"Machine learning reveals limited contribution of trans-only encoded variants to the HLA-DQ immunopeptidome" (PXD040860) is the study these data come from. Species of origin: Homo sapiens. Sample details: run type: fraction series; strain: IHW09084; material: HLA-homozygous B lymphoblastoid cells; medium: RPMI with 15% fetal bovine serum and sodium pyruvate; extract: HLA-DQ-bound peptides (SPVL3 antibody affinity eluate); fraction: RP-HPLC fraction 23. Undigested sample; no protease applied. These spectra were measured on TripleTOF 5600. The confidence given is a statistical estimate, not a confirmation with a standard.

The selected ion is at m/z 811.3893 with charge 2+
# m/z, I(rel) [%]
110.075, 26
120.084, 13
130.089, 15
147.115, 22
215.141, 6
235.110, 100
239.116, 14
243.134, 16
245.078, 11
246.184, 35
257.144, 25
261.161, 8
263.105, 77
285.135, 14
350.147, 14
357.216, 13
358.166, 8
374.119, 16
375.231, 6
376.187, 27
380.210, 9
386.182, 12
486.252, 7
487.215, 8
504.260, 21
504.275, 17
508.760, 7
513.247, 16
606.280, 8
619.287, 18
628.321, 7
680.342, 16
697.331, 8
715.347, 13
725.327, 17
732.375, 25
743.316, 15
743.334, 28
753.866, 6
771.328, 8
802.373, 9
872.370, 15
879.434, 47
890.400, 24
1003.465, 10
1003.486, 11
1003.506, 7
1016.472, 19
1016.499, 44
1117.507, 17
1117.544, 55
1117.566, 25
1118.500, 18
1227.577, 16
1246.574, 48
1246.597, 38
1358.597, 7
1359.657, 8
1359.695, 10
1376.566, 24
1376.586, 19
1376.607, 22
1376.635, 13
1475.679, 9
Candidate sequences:
#1 DFLETHFLDEEVK - confident, 99%
Modifications: none
Formula: C74H108N16O25
Monoisotopic mass: 1620.7672 Da
Source protein: Ferritin light chain (FTL, P02792)
Protein positions: 128-140
Organism: Homo sapiens
Peak labels: 147.115 (y1+); 235.110 (a2+); 243.134 (LE internal); 245.078 (DE internal); 246.184 (y2+); 261.161 (FL internal); 263.105 (b2+); 285.135 (HF internal); 357.216 (y3-H2O+); 374.119 (DEE internal); 375.231 (y3+); 376.187 (b3+); 386.182 (THF internal); 486.252 (y4-H2O+); 487.215 (b4-H2O+); 504.260 (y4+); 508.760 (y8++); 513.247 (HFLD internal); 606.280 (b5+); 619.287 (y5+); 680.342 (y11++); 715.347 (y6-NH3+); 725.327 (b6-H2O+); 732.375 (y6+); 743.334 (b6+); 753.866 (y12++); 802.373 (p-H2O++); 879.434 (y7+); 890.400 (b7+); 1003.486 (b8+); 1016.499 (y8+); 1117.544 (y9+); 1118.500 (b9+); 1246.597 (y10+); 1358.597 (b11-H2O+); 1359.695 (y11+); 1376.607 (b11+); 1475.679 (b12+)